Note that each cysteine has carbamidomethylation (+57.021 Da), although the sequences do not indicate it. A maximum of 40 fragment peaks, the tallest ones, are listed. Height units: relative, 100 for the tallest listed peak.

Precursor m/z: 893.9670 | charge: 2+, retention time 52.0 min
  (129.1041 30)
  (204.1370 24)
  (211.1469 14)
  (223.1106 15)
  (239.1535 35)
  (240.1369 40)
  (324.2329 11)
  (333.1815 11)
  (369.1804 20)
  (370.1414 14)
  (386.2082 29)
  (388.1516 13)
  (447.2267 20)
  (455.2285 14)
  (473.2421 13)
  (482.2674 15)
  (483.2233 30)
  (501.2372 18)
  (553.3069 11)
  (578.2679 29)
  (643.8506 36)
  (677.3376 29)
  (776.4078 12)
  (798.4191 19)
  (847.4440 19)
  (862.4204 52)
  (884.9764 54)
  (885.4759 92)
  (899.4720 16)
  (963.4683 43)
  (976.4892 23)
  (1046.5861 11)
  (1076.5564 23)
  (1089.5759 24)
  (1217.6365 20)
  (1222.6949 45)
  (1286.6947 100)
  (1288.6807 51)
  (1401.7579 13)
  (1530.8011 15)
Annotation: internal-LPL = 324.2329; b5-H2O = 370.1414; b5 = 388.1516; a6 = 473.2421; b6-H2O = 483.2233; b6 = 501.2372; y12++ = 643.8506; y8-CH4SO = 798.4191; y8 = 862.4204; y9-CH4SO = 899.4720; y9 = 963.4683; y10 = 1076.5564; y12-CH4SO = 1222.6949; y12 = 1286.6947
Candidates:
1) GADGSLPLLTPM[+15.9949]SEVAGR - 0.90
Mods: oxidation on M12
Formula: C75H127N21O27S
Calculated mass: 1785.8931 Da
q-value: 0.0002
From protein: Alanine dehydrogenase (ald, A0AAW9JKQ8)
Position in protein: 121-138
Order not fixed by the main ion series: G1-S5, P7-L8, P11-R18
Probably mixed in: QKEIAQLEAVVMNEGK/2 at m/z 893.99, with y2 = 204.1370; y3 = 333.1815; b3 = 386.2082; y4 = 447.2267; y5 = 578.2679; y6 = 677.3376; y7 = 776.4078; y8 = 847.4440; y9 = 976.4892; y10 = 1089.5759; y11 = 1217.6365; y12 = 1288.6807; y13 = 1401.7579; y14 = 1530.8011

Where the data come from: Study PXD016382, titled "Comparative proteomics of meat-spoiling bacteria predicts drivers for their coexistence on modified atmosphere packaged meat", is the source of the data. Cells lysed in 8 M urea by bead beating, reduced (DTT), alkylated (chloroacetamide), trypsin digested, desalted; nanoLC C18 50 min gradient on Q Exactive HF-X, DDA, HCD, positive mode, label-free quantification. Sample conditions: material: bacterial cells; medium: meat simulation medium; time: exponential growth phase. Digestion protease: trypsin. For these measurements the instrument was Q Exactive HF-X and fragmentation was done by HCD.